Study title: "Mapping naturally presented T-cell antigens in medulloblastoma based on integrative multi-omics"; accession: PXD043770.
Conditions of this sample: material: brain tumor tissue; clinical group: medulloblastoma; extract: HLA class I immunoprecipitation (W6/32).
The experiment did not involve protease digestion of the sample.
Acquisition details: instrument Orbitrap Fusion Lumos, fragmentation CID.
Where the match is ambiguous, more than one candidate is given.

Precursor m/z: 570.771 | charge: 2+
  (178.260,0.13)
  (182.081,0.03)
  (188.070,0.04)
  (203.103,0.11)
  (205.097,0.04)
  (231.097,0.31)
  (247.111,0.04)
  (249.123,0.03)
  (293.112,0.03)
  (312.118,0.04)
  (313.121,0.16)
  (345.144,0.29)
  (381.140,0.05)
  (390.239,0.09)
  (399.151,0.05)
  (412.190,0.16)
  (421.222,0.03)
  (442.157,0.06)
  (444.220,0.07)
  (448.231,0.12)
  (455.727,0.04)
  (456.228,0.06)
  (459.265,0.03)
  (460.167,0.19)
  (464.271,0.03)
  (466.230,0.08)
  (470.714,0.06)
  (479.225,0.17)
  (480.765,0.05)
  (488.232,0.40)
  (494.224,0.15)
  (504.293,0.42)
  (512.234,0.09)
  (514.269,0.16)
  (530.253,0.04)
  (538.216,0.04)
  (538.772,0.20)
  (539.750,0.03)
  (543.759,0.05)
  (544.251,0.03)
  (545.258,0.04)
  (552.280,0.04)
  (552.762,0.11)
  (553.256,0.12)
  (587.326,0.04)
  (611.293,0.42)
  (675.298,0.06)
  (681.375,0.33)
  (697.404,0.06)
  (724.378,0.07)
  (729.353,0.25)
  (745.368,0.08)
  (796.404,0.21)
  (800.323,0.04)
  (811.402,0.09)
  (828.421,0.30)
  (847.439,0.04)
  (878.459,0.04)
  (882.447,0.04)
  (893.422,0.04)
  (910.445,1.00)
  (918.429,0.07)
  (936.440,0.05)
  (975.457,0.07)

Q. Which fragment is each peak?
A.
ion	m/z
y_2	313.121
y_3	412.190
y_5	681.375
y_6	796.404
y_7	910.445
y_7^2	455.727
b_2	231.097
b_3	345.144
b_4	460.167
b_6	729.353
b_7	828.421
b_8	975.457
b_8^2	488.232
y_2-CH4SO	249.123
y_4-CH4SO	504.293
y_7-NH3	893.422
b_4-H2O	442.157
b_7-NH3	811.402
b_8-H2O^2	479.225
a_2	203.103
precursor-CH4SO^2	538.772
internal VM[Oxidation]	247.111

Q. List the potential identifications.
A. TENDIRVM[Oxidation]F
Posterior probability: 0.99
Close rivals: none close

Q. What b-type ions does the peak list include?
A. b2, b3, b4, b6, b7 and b8.

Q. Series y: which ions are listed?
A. y2, y3, y5, y6 and y7.

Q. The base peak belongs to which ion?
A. At m/z 910.445 the ion is y_7, which denotes the last 7 residues (NDIRVMF), charge 1+.